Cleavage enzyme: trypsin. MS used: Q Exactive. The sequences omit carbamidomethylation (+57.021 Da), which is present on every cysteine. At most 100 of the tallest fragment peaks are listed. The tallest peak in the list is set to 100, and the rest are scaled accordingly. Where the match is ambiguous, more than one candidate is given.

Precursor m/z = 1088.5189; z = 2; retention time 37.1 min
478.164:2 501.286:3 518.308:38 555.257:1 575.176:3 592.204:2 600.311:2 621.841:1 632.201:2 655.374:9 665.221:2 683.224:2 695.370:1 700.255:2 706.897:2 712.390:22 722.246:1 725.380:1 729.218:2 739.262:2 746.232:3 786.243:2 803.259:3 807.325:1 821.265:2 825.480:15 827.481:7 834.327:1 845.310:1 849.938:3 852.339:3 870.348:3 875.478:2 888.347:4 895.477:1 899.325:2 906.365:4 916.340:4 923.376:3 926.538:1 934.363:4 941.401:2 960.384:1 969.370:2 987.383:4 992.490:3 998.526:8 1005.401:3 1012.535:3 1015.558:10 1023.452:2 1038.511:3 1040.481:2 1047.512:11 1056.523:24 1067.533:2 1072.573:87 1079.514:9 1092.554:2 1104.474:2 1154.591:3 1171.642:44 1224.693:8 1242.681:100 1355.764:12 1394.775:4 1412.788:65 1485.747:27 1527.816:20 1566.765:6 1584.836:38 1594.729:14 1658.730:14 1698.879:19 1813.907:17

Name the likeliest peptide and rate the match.
AGSM[Oxidation]DNGDGIAVGW[Trp->Kynurenin]LGHPVFR (0.90)

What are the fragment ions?
518.31 y4
655.37 y5 +H
712.39 y6 +G
825.48 y7 +L
1015.56 y8 +W[Trp->Kynurenin]
1072.57 y9 +G
1171.64 y10 +V
1242.68 y11 +A
621.84 y11++
1355.76 y12 +I
1412.79 y13 +G
706.90 y13++
1527.82 y14 +D
1584.84 y15 +G
1698.88 y16 +N
849.94 y16++
1813.91 y17 +D
478.16 b5
592.20 b6 +N
934.36 b10
1005.40 b11 +A
1104.47 b12 +V
1658.73 b17
501.29 y4-NH3
695.37 y6-NH3
998.53 y8-NH3
575.18 b6-NH3
632.20 b7-NH3
700.26 b8-CH4SO
803.26 b9-H2O
916.34 b10-H2O
941.40 b11-CH4SO
987.38 b11-H2O
1594.73 b17-CH4SO
906.37 a10
1056.52 precursor-CH4SO++
1079.51 precursor-H2O++

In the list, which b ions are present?
b5, b6, b10, b11, b12 and b17.

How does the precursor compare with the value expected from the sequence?
Error in ppm: +3.0 (calculated m/z 1088.5156).